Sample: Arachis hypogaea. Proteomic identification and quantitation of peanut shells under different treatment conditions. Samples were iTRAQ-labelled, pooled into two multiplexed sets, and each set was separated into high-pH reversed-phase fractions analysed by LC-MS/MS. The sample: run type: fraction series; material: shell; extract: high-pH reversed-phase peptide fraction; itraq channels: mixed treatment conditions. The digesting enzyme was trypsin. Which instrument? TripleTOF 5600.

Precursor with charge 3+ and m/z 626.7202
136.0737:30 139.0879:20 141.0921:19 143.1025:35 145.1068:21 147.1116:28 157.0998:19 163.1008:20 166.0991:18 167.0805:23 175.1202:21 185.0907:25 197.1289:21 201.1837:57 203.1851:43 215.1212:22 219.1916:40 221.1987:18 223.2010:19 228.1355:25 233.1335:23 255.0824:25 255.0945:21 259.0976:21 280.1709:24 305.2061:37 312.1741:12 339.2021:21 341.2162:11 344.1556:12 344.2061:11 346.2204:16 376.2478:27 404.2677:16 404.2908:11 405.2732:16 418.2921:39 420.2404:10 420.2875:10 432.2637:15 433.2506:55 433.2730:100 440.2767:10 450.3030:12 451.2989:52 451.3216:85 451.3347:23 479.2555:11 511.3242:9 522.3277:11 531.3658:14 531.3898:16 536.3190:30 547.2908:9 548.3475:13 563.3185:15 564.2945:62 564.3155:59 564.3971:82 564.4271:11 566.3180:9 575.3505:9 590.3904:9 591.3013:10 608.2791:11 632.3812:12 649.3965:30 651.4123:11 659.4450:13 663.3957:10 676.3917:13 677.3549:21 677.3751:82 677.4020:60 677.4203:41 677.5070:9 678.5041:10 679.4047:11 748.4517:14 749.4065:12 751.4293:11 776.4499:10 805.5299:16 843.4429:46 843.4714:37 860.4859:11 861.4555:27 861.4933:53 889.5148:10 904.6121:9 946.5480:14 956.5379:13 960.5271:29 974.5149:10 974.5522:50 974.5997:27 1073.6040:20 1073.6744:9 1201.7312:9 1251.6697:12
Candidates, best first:
1) (+304.21)-QMLPSIVQLLK(+304.21) (99%)
Modified residues: an iTRAQ 8-plex tag on the N-terminus and an iTRAQ 8-plex tag on K11
Formula: C72[13C]14H152N20[15N]2O21S
Mass error: -13.1 ppm
Cleavages seen: 8 of 10
Source protein: Apoptosis inhibitor 5 (Ahy_A03g011478, A0A445DQT5)
Observed mass: 1877.139 Da
Order taken from the database: P4-S5, Q8-L9
Assigned peaks:
- 405.2732: a1
- 433.2730: b1
- 451.3216: y1
- 536.3190: a2
- 547.2908: b2-17
- 564.3155: b2
- 564.3971: y2
- 649.3965: a3
- 677.4020: b3
- 805.5299: y4
- 843.4714: b5-18
- 861.4933: b5
- 904.6121: y5
- 956.5379: b6-18
- 974.5522: b6